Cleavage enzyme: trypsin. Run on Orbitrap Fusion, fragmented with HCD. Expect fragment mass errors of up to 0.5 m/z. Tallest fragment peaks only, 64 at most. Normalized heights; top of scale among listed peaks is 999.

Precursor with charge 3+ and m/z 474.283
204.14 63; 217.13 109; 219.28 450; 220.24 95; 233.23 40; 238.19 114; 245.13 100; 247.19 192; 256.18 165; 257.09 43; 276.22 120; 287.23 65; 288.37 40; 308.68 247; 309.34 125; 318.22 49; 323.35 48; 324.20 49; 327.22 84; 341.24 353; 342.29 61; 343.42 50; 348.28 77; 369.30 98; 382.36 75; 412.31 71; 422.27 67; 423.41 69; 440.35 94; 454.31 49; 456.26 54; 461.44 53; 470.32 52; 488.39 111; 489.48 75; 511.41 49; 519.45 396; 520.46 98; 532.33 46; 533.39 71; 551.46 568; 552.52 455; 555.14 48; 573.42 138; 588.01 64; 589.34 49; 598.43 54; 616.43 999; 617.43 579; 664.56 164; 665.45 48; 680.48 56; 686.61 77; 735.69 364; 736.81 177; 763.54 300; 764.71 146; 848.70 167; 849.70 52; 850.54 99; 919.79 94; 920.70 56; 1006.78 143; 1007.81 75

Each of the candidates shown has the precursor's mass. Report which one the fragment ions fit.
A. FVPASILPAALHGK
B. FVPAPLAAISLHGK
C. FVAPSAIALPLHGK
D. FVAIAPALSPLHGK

C - FVAPSAIALPLHGK.

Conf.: very strong
Assignments: 219.28 -> a2+; 247.19 -> b2+; 276.22 -> y5++; 318.22 -> b3+; 323.35 -> y3-H2O+; 341.24 -> y3+; 454.31 -> y4+; 551.46 -> y5+; 573.42 -> b6+; 588.01 -> y12++; 664.56 -> y6+; 665.45 -> y6+ isotope; 686.61 -> b7+; 735.69 -> y7+; 736.81 -> y7+ isotope; 848.70 -> y8+; 849.70 -> y8+ isotope; 919.79 -> y9+; 920.70 -> y9+ isotope; 1006.78 -> y10+; 1007.81 -> y10+ isotope